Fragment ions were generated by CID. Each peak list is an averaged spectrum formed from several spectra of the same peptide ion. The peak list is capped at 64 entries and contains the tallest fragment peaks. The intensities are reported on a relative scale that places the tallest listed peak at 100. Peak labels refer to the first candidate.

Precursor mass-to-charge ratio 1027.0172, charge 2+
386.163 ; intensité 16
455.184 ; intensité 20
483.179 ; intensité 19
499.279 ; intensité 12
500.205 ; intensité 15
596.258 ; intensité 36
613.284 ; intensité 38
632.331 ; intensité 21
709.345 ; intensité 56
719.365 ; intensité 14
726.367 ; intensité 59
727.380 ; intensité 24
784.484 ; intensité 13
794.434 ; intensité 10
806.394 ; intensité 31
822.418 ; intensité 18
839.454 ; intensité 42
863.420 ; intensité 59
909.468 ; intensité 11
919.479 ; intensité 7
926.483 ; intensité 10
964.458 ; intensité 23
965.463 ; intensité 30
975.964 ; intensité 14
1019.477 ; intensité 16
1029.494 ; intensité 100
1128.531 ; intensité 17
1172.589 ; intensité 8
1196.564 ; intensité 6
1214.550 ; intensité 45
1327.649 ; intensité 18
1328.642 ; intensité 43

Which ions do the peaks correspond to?
632.331 (y6), 719.365 (y7), 806.394 (y8), 863.420 (y9), 964.458 (y10), 1214.550 (y12), 1327.649 (y13), 386.163 (b5), 500.205 (b6), 613.284 (b7), 726.367 (b8), 839.454 (b9), 926.483 (b10), 1196.564 (y12-H2O), 483.179 (b6-NH3), 596.258 (b7-NH3), 709.345 (b8-NH3), 822.418 (b9-NH3), 909.468 (b10-NH3), 1172.589 (b12-H2O), 727.380 (b8 iso1)

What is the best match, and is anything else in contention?
GEGAANLILSYTGSSPSMLGK - high

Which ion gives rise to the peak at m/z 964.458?
Peak at m/z 964.458, assigned y10: the last 10 residues (TGSSPSMLGK), charge 1+.

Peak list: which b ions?
b5, b6, b7, b8, b9 and b10.

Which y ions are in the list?
y6, y7, y8, y9, y10, y12 and y13.